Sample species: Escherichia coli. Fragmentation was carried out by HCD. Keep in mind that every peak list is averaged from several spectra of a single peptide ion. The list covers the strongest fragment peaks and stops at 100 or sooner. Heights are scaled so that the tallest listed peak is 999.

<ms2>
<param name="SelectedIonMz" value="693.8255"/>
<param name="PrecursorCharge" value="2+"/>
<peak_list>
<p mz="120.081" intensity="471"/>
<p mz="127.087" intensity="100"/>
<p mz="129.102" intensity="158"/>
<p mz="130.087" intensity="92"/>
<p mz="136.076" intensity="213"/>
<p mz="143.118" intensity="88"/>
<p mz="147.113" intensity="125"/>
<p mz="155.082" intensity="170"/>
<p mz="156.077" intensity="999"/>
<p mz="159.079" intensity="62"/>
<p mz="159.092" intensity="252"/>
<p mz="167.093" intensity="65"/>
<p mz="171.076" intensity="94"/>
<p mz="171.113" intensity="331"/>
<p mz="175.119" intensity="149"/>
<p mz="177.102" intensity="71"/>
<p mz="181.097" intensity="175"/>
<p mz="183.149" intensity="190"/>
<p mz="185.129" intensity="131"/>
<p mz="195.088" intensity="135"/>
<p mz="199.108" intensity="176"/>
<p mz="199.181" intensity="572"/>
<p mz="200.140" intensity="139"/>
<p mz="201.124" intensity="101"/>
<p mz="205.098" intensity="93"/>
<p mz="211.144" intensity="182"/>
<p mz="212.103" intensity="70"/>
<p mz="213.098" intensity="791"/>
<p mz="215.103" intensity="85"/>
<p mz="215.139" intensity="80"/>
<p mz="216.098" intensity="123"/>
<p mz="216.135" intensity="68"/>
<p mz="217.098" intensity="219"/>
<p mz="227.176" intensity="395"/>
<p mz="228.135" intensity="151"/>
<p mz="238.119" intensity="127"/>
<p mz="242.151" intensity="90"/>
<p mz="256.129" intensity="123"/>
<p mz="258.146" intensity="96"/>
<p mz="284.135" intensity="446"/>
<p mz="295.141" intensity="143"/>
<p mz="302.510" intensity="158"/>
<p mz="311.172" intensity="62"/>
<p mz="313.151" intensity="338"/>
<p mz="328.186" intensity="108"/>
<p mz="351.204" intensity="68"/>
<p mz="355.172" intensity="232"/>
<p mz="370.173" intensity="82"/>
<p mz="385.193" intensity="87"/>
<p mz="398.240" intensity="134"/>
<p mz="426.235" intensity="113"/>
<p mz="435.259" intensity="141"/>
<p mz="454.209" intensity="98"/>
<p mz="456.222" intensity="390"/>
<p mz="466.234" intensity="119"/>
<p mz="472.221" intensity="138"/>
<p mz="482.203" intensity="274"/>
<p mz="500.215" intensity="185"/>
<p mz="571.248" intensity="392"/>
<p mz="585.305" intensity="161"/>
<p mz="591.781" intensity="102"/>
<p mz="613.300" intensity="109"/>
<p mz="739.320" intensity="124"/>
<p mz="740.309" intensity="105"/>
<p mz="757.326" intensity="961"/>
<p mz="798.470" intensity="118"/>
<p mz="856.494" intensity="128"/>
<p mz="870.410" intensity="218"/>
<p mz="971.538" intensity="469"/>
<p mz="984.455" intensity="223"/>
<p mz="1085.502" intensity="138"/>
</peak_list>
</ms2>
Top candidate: FGPTNIWDTAAGH (99%)
Marked peaks: 156.08: y1 | 213.10: y2 | 284.14: y3 | 355.17: y4 | 456.22: y5 | 571.25: y6 | 757.33: y7 | 870.41: y8 | 984.46: y9 | 1085.50: y10 | 591.78: y11++ | 205.10: b2 | 195.09: y2-H2O | 739.32: y7-H2O | 500.22: b5-NH3 | 613.30: b6-NH3 | 177.10: a2 | 127.09: GP-CO internal | 155.08: GP internal | 171.11: PT-CO internal | 181.10: PT-H2O internal | 199.11: PT internal | 200.14: NI-CO internal | 216.10: TN internal | 228.14: NI internal | 238.12: GPT-H2O internal | 256.13: GPT internal | 295.14: PTN-H2O internal | 313.15: PTN internal | 370.17: GPTN internal | 426.24: PTNI internal | 120.08: imm F | 159.09: imm W